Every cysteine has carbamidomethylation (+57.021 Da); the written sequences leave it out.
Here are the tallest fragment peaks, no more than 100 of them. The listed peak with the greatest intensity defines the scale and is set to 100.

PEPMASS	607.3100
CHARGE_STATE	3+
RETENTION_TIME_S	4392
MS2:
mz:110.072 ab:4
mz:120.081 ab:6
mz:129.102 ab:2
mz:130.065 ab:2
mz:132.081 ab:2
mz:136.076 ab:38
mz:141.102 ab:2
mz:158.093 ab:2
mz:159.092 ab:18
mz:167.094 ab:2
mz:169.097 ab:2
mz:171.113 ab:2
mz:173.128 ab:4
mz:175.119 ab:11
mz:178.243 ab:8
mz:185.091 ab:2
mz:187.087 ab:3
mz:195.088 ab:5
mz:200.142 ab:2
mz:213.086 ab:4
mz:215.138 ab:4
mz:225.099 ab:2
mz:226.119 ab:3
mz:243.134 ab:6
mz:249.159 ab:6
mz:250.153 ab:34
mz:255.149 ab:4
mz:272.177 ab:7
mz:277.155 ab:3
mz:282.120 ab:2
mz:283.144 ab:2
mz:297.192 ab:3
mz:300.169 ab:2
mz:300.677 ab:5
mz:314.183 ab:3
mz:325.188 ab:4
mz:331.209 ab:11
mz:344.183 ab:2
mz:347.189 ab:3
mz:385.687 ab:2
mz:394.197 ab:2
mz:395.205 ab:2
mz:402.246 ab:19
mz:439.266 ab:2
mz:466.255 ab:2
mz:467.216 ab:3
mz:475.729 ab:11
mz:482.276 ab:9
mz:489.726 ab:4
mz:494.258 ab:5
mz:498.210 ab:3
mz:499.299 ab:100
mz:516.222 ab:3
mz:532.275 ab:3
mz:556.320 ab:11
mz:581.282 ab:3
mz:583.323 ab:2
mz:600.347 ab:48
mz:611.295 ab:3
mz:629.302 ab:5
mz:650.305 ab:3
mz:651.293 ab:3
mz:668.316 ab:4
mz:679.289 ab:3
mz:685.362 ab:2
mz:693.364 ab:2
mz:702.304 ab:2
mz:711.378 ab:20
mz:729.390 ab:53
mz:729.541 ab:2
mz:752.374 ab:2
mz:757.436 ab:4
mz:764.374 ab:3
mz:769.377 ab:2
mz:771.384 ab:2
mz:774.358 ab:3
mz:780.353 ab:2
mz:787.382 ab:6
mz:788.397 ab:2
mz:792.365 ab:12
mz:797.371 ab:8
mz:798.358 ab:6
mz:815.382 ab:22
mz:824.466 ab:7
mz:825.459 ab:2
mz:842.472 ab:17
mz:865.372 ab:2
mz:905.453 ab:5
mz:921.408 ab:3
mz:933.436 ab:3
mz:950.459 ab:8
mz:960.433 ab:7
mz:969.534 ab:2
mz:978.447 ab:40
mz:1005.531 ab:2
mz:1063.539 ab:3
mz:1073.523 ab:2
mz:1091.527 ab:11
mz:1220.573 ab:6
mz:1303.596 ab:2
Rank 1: WLGHSSFYLETPAGVR
Assignment confidence: 99%
Chemical formula: C85H122N22O23 | Precursor error: +1.6 ppm | Measured neutral mass: 1818.908 Da | Residues the ladder does not order: W1-L2, G3-S5, G14-V15
Peaks accounted for: 175.119 is y1, 331.209 is y3, 402.246 is y4, 499.299 is y5, 250.153 is y5^2, 600.347 is y6, 300.677 is y6^2, 729.390 is y7, 842.472 is y8, 1005.531 is y9, 300.169 is b2, 581.282 is b5, 668.316 is b6, 815.382 is b7, 978.447 is b8, 489.726 is b8^2, 1091.527 is b9, 1220.573 is b10, 158.093 is y1-NH3, 314.183 is y3-NH3, 482.276 is y5-NH3, 583.323 is y6-NH3, 711.378 is y7-H2O, 824.466 is y8-H2O, 650.305 is b6-H2O, 797.371 is b7-H2O, 960.433 is b8-H2O, 1073.523 is b9-H2O, 272.177 is a2, 1063.539 is a9, 141.102 is int PA-CO, 167.094 is int GH-CO, 169.097 is int PA, 171.113 is int LG, 195.088 is int GH, 215.138 is int LE-CO, 225.099 is int HS, 226.119 is int PAG, 243.134 is int LE, 249.159 is int YL-CO, 277.155 is int YL, 282.120 is int GHS, 325.188 is int PAGV, 344.183 is int LET, 395.205 is int LGHS, 110.072 is imm H, 120.081 is imm F, 136.076 is imm Y, 159.092 is imm W

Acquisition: Sampled organism(s): Moorella thermoacetica ATCC 39073. Conditions of this sample: strain: ATCC 39073. Proteins were digested with trypsin. The mass spectrometer used was Orbitrap Fusion Lumos, with HCD as the fragmentation method.